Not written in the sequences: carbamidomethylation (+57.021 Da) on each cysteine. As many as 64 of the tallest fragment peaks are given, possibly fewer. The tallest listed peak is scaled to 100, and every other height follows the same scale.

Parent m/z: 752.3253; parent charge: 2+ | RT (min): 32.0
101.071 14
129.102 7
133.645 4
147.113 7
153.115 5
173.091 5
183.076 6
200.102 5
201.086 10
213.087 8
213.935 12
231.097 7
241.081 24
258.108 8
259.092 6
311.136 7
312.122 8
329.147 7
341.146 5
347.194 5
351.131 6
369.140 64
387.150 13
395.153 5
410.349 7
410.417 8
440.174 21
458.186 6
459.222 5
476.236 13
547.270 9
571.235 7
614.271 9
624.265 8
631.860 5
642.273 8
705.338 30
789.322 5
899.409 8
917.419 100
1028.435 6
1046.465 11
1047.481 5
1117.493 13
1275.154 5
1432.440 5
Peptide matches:
1. EEQAEPDGTAEAEK 99%
Modifications: none
Formula: C60H94N16O29
Calculated monoisotopic mass: 1502.6373 Da
Precursor error: -0.8 ppm
Bonds covered: 9 of 13
Measured neutral mass: 1502.636 Da
Stretches of unproven order: P6-D7, G8-T9, A12-E13
Explained peaks:
101.071 14 imm. Q
129.102 7 y1-H2O
133.645 4 unassigned
147.113 7 y1
153.115 5 unassigned
173.091 5 internal-TA
183.076 6 internal-AE-H2O
200.102 5 internal-QA
201.086 10 internal-AE
213.087 8 internal-PD
213.935 12 unassigned
231.097 7 a2
241.081 24 b2-H2O
258.108 8 internal-EQ
259.092 6 b2
311.136 7 internal-EQA-H2O
312.122 8 unassigned
329.147 7 internal-EQA
341.146 5 unassigned
347.194 5 y3
351.131 6 unassigned
369.140 64 b3-H2O
387.150 13 b3
395.153 5 unassigned
410.349 7 unassigned
410.417 8 unassigned
440.174 21 b4-H2O
458.186 6 b4
459.222 5 y9 2+
476.236 13 y4
547.270 9 y5
571.235 7 internal-PDGTAE
614.271 9 y12-H2O 2+
624.265 8 unassigned
631.860 5 unassigned
642.273 8 unassigned
705.338 30 y7
789.322 5 unassigned
899.409 8 y9-H2O
917.419 100 y9
1028.435 6 b10
1046.465 11 y10
1047.481 5 unassigned
1117.493 13 y11
1275.154 5 unassigned
1432.440 5 unassigned

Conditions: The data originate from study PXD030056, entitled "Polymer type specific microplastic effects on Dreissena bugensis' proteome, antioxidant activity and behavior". Organism of origin: Dreissena rostriformis bugensis. Conditions of this sample: material: digestive gland. Proteins were proteolysed with trypsin. Data were collected on Q Exactive HF-X.